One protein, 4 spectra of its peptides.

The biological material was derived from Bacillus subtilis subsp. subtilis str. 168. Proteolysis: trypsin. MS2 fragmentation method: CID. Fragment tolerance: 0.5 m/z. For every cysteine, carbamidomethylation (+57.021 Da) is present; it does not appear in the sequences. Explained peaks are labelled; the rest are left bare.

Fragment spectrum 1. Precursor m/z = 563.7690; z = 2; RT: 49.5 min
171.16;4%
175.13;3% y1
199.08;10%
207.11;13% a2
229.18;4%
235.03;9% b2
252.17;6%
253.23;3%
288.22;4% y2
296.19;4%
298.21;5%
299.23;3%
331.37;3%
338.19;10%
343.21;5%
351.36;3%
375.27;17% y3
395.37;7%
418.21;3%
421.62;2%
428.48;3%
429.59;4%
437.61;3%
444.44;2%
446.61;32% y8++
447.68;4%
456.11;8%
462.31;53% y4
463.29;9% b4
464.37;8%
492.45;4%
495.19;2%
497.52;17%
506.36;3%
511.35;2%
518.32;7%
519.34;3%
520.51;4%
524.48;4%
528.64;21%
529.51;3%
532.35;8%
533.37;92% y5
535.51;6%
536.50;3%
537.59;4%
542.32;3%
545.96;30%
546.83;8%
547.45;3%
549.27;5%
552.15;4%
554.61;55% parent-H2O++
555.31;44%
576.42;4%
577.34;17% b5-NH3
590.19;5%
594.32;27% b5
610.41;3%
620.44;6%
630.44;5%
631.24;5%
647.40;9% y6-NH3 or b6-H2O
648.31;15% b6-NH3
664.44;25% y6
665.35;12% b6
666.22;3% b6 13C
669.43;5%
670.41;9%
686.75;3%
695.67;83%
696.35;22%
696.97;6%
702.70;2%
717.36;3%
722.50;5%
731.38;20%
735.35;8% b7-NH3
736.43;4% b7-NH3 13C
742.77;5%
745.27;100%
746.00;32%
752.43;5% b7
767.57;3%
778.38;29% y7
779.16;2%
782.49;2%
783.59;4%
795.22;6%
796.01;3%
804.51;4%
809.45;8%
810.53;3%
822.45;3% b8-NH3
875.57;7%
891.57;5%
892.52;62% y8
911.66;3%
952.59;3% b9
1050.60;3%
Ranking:
#1 SFNNMASSLR, 0.99

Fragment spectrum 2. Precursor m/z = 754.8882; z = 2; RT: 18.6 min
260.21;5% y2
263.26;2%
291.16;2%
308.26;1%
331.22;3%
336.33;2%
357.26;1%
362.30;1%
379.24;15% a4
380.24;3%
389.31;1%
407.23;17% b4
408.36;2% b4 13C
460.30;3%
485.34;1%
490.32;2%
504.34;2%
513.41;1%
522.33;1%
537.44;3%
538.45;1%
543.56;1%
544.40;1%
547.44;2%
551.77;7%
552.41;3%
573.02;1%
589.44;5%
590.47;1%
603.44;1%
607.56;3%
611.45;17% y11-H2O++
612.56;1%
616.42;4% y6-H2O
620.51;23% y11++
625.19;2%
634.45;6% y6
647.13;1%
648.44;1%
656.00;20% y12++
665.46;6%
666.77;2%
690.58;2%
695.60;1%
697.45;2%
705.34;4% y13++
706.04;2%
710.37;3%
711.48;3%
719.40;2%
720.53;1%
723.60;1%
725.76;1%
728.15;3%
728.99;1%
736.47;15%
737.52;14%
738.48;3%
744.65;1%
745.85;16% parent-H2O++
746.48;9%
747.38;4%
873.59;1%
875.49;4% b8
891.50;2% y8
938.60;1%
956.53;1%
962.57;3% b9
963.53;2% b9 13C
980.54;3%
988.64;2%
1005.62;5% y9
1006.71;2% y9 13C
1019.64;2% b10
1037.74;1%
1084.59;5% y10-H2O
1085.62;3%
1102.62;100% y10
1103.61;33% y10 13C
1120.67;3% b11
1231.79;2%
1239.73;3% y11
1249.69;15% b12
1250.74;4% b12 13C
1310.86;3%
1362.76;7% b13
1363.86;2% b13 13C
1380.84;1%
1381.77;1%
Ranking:
#1 VVAHPNEQSGTELK, 0.99

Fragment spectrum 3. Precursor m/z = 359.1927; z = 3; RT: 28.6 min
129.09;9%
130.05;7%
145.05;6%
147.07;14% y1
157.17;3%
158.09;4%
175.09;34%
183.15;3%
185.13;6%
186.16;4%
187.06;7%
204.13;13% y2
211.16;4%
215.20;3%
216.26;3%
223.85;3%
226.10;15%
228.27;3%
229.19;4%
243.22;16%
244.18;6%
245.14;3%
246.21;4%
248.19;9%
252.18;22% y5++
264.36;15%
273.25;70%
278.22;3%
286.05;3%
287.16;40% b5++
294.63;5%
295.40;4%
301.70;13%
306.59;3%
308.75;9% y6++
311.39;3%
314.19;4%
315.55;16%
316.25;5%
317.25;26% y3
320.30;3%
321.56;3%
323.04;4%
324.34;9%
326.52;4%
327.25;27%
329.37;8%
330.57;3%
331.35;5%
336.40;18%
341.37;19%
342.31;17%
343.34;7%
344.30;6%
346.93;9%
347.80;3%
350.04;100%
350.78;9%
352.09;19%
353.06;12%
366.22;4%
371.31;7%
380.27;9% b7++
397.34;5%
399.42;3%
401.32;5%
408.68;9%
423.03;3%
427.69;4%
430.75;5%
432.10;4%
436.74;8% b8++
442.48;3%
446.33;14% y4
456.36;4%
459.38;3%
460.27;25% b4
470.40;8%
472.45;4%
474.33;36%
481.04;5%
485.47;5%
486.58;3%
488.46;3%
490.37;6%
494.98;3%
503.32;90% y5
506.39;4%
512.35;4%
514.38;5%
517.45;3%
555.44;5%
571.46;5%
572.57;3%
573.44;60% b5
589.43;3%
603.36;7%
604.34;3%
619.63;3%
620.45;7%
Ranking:
#1 SKDELGELGK, 0.99

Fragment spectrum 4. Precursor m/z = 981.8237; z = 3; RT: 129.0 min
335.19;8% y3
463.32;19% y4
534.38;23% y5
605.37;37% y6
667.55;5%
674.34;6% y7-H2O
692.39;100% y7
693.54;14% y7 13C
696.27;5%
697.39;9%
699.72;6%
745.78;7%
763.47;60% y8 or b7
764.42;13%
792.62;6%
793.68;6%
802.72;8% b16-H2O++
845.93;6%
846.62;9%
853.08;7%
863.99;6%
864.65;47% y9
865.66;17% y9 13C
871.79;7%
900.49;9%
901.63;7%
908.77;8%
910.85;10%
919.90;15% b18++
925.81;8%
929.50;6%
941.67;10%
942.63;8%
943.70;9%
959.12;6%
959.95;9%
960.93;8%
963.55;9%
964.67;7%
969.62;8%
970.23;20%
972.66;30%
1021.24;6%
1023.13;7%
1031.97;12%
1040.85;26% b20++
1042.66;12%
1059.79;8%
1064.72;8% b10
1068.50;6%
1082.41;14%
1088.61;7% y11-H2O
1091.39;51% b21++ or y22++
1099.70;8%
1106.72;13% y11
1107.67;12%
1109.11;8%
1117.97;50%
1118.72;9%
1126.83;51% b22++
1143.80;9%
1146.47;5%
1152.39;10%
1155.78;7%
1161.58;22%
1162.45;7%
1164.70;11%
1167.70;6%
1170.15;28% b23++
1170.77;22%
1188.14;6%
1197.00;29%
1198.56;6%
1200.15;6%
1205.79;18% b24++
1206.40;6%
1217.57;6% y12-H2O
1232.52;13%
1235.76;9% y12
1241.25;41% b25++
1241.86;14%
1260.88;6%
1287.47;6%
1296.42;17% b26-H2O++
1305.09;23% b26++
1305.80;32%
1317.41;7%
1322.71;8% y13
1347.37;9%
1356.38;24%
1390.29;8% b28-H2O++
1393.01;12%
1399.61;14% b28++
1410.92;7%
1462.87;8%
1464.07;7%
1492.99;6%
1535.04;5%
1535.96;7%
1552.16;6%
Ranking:
#1 SLIHAIQDSVDNVAASSEELTASAAQTSK, 0.99

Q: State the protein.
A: Methyl-accepting chemotaxis protein McpA (mcpA, P39214).

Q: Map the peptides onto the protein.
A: VVAHPNEQSGTELK (212-225), SKDELGELGK (332-341), SFNNMASSLR (342-351), SLIHAIQDSVDNVAASSEELTASAAQTSK (352-380).

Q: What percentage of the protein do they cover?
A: 63 of 661 amino acid residues (10%).